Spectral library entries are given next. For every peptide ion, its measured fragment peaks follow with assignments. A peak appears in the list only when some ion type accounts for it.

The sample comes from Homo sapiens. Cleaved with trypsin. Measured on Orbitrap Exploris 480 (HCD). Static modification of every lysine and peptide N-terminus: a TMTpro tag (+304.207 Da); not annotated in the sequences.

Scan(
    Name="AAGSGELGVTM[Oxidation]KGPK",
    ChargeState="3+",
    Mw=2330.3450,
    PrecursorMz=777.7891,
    mz=[305.215, 348.257, 376.252, 447.289, 451.319, 548.371, 563.348, 591.342, 605.394, 648.365, 890.489, 947.513, 1046.584, 1120.734],
    intensity=[1000, 290, 487, 259, 980, 475, 108, 149, 499, 191, 244, 333, 219, 173],
    annotation=["intact tag", "a1", "b1", "b2", "y1", "y2", "a4", "b4", "y3", "b5", "b7", "b8", "b9", "y5-CH4SO"]
)
Chance of being right: 99%

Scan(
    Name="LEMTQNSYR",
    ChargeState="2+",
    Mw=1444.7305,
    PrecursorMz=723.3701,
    mz=[112.087, 136.076, 158.093, 175.119, 305.215, 321.156, 338.183, 390.305, 418.298, 522.231, 547.339, 667.317, 678.381, 768.362, 779.428, 881.385, 899.402, 907.489, 1028.446],
    intensity=[231, 555, 315, 1000, 530, 97, 108, 227, 264, 123, 229, 82, 163, 98, 85, 69, 243, 83, 128],
    annotation=["Imm-R-NH3", "Imm-Y", "y1-NH3", "y1", "intact tag", "y2-NH3", "y2", "a1", "b1", "y4-NH3", "b2", "y5", "b3", "y6", "b4", "y7-H2O", "y7", "b5", "y8"]
)
Chance of being right: 99%

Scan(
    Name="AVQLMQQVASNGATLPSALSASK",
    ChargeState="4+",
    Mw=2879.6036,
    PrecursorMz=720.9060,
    mz=[159.077, 167.082, 185.092, 238.119, 256.129, 257.124, 260.106, 305.215, 376.252, 451.320, 475.320, 538.352, 603.379, 609.389, 696.422, 716.463, 809.504, 847.504, 880.545, 975.561, 1064.628, 1103.616],
    intensity=[74, 169, 148, 190, 187, 182, 148, 230, 180, 555, 268, 584, 844, 337, 562, 1000, 155, 483, 59, 187, 226, 72],
    annotation=["internal-AS", "internal-PS-H2O", "internal-PS", "internal-PSA-H2O", "internal-PSA", "internal-QQ", "internal-MQ", "intact tag", "b1", "y1", "b2", "y2", "b3", "y3", "y4", "b4", "y5", "b5", "y6", "b6", "y8", "b7"]
)
Chance of being right: 99%

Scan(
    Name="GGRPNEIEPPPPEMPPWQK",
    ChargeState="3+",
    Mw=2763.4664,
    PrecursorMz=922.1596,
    mz=[159.092, 167.118, 195.113, 209.092, 212.103, 227.103, 256.145, 284.139, 305.215, 324.155, 419.257, 451.320, 458.251, 480.285, 509.249, 518.261, 561.370, 562.351, 579.315, 579.378, 627.841, 676.369, 707.385, 724.896, 765.461, 837.941, 862.510, 887.506, 898.472, 915.497, 959.563, 1129.627, 1140.599, 1157.621, 1254.680, 1674.872],
    intensity=[172, 148, 197, 95, 177, 121, 110, 165, 631, 139, 96, 814, 176, 510, 153, 132, 110, 209, 524, 296, 1000, 348, 141, 184, 314, 197, 570, 97, 125, 116, 856, 629, 152, 714, 141, 202],
    annotation=["Imm-W", "internal-PP-CO", "internal-PP", "internal-EP-H2O", "internal-PN", "internal-EP", "internal-PW-CO", "internal-PW", "intact tag", "internal-EPP", "b2", "y1", "b6++", "y5++", "internal-PPWQ", "internal-PPPPE", "y2-H2O", "y2-NH3", "b8++", "y2", "b9++", "b10++", "y9++", "b11++", "y3", "b13++", "y4", "a6", "b6-NH3", "b6", "y5", "a8", "b8-NH3", "b8", "b9", "b13"]
)
Chance of being right: 99%